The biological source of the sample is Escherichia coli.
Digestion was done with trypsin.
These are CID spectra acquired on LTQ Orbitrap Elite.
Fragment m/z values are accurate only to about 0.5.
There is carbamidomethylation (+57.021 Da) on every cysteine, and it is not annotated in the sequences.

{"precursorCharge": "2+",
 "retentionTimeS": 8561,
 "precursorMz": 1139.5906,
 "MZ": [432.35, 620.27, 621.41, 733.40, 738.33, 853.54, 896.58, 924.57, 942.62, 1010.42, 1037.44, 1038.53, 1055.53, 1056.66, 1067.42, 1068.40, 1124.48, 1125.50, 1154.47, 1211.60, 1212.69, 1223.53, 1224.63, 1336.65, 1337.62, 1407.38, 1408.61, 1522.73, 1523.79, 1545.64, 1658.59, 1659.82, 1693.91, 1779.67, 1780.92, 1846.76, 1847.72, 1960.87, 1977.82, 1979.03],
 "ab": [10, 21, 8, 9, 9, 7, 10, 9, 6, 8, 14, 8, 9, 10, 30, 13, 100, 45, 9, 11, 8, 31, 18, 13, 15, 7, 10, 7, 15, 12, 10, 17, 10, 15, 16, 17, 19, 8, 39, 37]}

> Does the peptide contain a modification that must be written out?
None.

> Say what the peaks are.
- y(11), 1124.48
- y(11) isotope, 1125.50
- b(21), 1977.82
- y(12), 1223.53
- y(10), 1067.42
- y(6), 620.27
- b(20) isotope, 1847.72
- y(12) isotope, 1224.63
- b(20), 1846.76
- y(18), 1779.67
- b(12)-18, 1037.44
- y(10) isotope, 1068.40
- y(13), 1336.65
- b(17), 1545.64
- b(14), 1211.60
- y(8), 896.58
- b(18), 1658.59
- y(4), 432.35
- b(12), 1055.53
- b(9)-18, 738.33
- b(13), 1154.47
- b(11)-18, 924.57
- y(7), 733.40
- b(12)-18 isotope, 1038.53
- y(6) isotope, 621.41
- b(14) isotope, 1212.69
- y(9), 1010.42
- b(21)-17, 1960.87
- b(10)-18, 853.54
- y(14), 1407.38
- y(15), 1522.73
- b(11), 942.62

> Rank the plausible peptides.
ASLAGVSGLDALVGGNYIGMMPGK, probability 99%

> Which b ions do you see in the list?
b11, b12, b13, b14, b17, b18, b20 and b21.

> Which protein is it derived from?
Lipophilic envelope-spanning tunnel protein B (letB, P76272), residues 115 to 138.

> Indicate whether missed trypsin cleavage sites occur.
Missed cleavages: none.